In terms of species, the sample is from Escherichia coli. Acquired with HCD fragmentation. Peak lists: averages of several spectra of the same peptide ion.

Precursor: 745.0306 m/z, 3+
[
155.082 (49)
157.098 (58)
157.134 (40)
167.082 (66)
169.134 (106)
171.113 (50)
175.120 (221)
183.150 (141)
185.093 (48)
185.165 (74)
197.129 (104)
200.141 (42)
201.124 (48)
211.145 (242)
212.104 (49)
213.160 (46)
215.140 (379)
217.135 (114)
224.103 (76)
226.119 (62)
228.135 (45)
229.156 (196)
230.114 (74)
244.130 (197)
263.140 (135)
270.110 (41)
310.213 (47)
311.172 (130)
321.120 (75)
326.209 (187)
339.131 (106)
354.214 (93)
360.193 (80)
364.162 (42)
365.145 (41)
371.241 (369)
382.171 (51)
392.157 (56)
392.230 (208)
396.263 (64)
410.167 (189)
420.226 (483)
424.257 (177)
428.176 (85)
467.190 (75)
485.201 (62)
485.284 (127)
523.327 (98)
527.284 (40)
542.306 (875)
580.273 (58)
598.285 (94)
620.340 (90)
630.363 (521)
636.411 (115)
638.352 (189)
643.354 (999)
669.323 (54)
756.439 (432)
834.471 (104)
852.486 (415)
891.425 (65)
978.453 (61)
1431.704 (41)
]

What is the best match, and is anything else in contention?
  DGPSAGIAMCTALVSCLTGNPVR: very high, 99%

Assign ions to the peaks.
175.120: y(1) | 371.241: y(3) | 485.284: y(4) | 542.306: y(5) | 643.354: y(6) | 756.439: y(7) | 270.110: b(3) | 428.176: b(5) | 485.201: b(6) | 598.285: b(7) | 669.323: b(8) | 354.214: y(3)-NH3 | 263.140: y(5)-NH3^2 | 339.131: b(4)-H2O | 410.167: b(5)-H2O | 467.190: b(6)-H2O | 580.273: b(7)-H2O | 155.082: int. GP | 157.098: int. PS-CO | 167.082: int. PS-H2O | 169.134: int. PV-CO | 171.113: int. GI | 185.093: int. PS | 185.165: int. LV-CO | 197.129: int. PV | 212.104: int. NP | 213.160: int. LV | 215.140: int. LT | 311.172: int. NPV

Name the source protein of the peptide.
Lon protease (lon, P0A9M0), residues 676 to 698.

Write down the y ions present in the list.
y1, y3, y4, y5, y6 and y7.